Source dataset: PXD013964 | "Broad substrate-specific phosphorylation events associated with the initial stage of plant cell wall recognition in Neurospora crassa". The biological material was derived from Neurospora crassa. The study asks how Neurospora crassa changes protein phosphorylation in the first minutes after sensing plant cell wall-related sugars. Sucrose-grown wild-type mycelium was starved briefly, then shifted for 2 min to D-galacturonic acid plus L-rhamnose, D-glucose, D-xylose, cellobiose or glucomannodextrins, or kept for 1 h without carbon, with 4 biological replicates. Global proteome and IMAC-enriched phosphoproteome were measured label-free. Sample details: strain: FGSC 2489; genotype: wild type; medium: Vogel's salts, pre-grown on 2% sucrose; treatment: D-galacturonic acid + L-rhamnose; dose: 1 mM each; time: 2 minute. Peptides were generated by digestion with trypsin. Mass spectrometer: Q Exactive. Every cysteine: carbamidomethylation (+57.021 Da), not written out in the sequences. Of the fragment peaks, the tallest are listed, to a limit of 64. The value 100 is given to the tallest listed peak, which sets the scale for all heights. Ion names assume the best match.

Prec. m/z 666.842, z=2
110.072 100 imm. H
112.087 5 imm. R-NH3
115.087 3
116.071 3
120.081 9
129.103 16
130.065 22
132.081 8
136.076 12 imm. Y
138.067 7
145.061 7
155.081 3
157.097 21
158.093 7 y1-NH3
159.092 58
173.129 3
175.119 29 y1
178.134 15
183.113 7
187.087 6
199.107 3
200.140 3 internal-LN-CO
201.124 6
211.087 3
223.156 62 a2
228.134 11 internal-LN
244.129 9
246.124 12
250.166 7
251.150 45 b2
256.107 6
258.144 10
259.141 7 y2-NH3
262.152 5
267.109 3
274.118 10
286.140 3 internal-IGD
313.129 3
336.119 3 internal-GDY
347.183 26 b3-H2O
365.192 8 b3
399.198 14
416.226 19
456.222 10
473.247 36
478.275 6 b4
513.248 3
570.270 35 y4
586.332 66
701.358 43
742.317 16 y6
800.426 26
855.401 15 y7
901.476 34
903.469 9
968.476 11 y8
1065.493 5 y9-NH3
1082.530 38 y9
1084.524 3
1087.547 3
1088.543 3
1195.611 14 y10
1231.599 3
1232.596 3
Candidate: HLNLIGDYMTR, 99%
Modifications: none; Formula: C58H93N17O17S; Monoisotopic mass: 1331.6656 Da; Share of listed intensity explained: 46%; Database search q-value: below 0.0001; From protein: DNA-directed RNA polymerase subunit (NCU01638, F5HFM2); Organism: Neurospora crassa; Neutral mass: 1331.669 Da; Order not fixed by the main ion series: G6-D7, Y8-T10